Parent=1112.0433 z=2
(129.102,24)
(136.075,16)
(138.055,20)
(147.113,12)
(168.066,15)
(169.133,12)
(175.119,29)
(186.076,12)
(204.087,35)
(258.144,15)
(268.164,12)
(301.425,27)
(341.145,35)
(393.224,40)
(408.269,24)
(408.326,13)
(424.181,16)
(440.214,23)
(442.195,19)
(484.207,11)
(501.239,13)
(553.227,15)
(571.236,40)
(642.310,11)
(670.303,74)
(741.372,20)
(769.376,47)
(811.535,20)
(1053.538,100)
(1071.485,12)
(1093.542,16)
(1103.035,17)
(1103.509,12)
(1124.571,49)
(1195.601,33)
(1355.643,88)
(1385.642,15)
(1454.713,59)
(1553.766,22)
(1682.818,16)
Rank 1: VPAD(cam)TEVVC(cam)AAPTAYIDFAR
Probability: 0.70
Close rivals: (cam)-VPADTEVVC(cam)AAPTAYIDFAR - 0.20
Source protein: Triosephosphate isomerase (TPI1, F6TZS9); Protein positions: 71-90; Neutral mass: 2222.072 Da
Interpreted peaks (top candidate):
1053.538 y9
1355.643 y12
670.303 b6
1454.713 y13
1124.571 y10
769.376 b7
571.236 int. PAD(cam)TE
393.224 y3
341.145 int. PAD(cam)
1195.601 y11
175.119 y1
440.214 b4
1553.766 y14
741.372 a7
442.195 int. PAD(cam)T
1103.035 precursor-H2O(2+)
136.075 imm Y
1682.818 y15
169.133 a2
268.164 b3
642.310 a6

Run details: Source species: Equus caballus. Experimental condition: material: embryo (conceptus). enzyme=trypsin. Instrument used: Q Exactive HF. Fragmentation used: HCD.